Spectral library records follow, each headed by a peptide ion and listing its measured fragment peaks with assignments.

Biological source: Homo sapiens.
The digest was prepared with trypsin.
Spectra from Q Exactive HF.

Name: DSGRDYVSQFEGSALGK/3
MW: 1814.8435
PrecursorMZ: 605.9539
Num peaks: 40
129.102 135 y1-H2O
136.075 128 imm(Y)
147.112 117 y1
175.071 113 a2
181.060 57
198.086 131 internal-SQ-H2O
203.066 54 b2
204.134 483 y2
216.097 324 internal-SQ
249.122 155 internal-FE-CO
277.118 169 internal-FE
317.217 266 y3
327.130 47
333.643 56
383.180 200
388.253 149 y4
475.285 62 y5
531.219 189 b5
532.307 999 y6
577.299 48
643.342 207 y7-H2O
661.349 819 y7
666.280 145 a6
678.314 114
694.278 775 b6
765.351 359 a7
793.346 996 b7
808.416 933 y8
810.413 44
862.361 314 b8-H2O
880.379 316 b8
919.445 243 y9-NH3
936.470 61 y9
970.468 43
980.440 107 a9
988.473 47
1006.481 47 y10-NH3
1008.436 603 b9
1023.504 200 y10
1155.508 39 b10
P(correct): 99%

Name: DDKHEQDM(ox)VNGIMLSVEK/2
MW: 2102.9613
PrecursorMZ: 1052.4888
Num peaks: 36
147.113 130 y1
167.034 129
168.065 540
178.053 134
186.076 234
204.087 709
216.155 112
231.124 117
274.092 448
276.156 147 y2
292.101 115
302.495 123
303.214 113
366.140 192
375.224 112 y3
462.256 790 y4
478.204 503 b4-H2O
529.307 212
575.337 407 y5
625.260 184 b5
706.377 563 y6
753.318 133 b6
868.344 217 b7
873.407 184 y15²⁺
873.916 226
876.483 217 y8
899.437 453
929.441 158
934.411 789
937.456 489 y16²⁺
990.532 218 y9
1011.975 166
1020.489 999 precursor-CH4SO²⁺
1043.475 150 precursor-H2O²⁺
1043.979 444 precursor-NH3²⁺
1608.743 212 y14
P(correct): 99%